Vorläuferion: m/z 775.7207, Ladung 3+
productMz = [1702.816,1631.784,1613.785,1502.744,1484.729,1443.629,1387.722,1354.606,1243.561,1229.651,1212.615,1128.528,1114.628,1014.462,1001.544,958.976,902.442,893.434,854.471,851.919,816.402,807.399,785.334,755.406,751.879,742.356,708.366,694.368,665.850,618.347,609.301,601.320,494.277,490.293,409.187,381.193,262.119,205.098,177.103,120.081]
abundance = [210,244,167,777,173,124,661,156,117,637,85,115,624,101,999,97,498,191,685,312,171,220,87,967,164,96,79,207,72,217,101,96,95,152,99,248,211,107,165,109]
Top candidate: GFGFITAEDGTDLFVHQTEIK [99%]
Modifications: none
Calculated monoisotopic mass: 2324.1325 Da
Explained intensity: 86%
Bond coverage: 15 of 20
Measured neutral mass: 2324.140 Da
Residues whose order the peaks leave open: G1-F2, Q17-K21
Marked peaks:
- y8, 1001.544
- y6, 755.406
- y13, 1502.744
- y7, 854.471
- y12, 1387.722
- y10, 1229.651
- y9, 1114.628
- y16(2+), 902.442
- y15(2+), 851.919
- a4, 381.193
- y14, 1631.784
- y14-H2O(2+), 807.399
- y5, 618.347
- b3, 262.119
- y15, 1702.816
- y16-H2O(2+), 893.434
- y13-H2O, 1484.729
- y14(2+), 816.402
- y14-H2O, 1613.785
- a2, 177.103
- y13(2+), 751.879
- F immonium, 120.081
- b2, 205.098
- b4, 409.187
- y17(2+), 958.976
- y5-NH3, 601.320
- y11(2+), 665.850

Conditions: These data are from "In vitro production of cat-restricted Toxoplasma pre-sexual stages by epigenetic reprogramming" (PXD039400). Species in the dataset: Homo sapiens and Toxoplasma gondii RH. Recorded for this sample: strain: RH AP2XII-1 mAID / AP2XI-2 mAID; material: infected human foreskin fibroblast cells; genotype: AP2XII-1 and AP2XI-2 conditional double knockdown (auxin-inducible degron); treatment: indole-3-acetic acid (AP2 depletion); time: 48 h; medium: DMEM with 10% fetal bovine serum. Proteins were subjected to digestion with trypsin. MS instrument: Q Exactive HF.